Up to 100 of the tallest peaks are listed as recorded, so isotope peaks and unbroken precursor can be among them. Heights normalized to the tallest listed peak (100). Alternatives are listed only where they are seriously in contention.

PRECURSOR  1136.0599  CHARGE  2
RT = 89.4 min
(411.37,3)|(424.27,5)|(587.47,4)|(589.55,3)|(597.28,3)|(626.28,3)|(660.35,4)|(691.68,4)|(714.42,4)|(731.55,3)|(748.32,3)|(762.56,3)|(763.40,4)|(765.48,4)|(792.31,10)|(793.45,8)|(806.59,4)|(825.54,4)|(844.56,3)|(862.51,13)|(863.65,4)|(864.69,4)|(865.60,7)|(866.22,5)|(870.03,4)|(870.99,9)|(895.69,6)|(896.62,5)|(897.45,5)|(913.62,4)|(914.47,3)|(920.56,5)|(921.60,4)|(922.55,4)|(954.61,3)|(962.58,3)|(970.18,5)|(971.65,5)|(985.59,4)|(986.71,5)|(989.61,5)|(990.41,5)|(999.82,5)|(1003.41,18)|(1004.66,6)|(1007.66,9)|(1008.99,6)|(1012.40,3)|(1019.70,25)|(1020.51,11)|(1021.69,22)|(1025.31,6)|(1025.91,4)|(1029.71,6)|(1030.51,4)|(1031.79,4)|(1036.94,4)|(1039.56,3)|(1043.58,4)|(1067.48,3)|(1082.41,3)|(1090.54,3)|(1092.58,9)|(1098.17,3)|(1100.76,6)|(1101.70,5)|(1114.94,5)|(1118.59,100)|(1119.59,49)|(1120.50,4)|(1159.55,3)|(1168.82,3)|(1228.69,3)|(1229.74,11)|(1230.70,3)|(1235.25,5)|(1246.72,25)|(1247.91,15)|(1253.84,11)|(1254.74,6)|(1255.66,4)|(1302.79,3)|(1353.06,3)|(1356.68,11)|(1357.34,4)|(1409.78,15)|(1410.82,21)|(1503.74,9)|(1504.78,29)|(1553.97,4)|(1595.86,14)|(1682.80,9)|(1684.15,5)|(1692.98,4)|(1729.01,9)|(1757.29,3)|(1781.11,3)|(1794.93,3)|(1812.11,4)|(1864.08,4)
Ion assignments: y7 at 763.40, y10 +GSN at 1021.69, y11 +P at 1118.59, y12 +Q at 1246.72, y13 +Y at 1409.78, y14 +W at 1595.86, y15 +S at 1682.80, y17^2 +IQ at 962.58, b7 at 862.51, b15 at 1692.98, y10-NH3 at 1004.66, y12-H2O at 1228.69, y12-NH3 at 1229.74, b7-H2O at 844.56, b8-H2O at 1007.66, b7 13C at 863.65, y11 13C at 1119.59, y12-NH3 13C at 1230.70, y12 13C at 1247.91
ID: FAEIQSWYQPGSNLATSPFK
Conf.: 0.90
PTMs: none | Formula: C106H151N25O31 | Monoisotopic mass: 2270.1008 Da | Mass error: +2.0 ppm | Explained intensity: 41% | Bonds covered: 9 of 19 | Protein's organism: Myxococcus xanthus | Termini: one end was not made by the enzyme

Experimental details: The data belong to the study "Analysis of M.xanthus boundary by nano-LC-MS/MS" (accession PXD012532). Sample from Myxococcus xanthus DK 1622. The proteins were cleaved with trypsin. For these measurements the instrument was LTQ Orbitrap Velos and fragmentation was done by CID. MS2 resolution: low (0.5 m/z tolerance).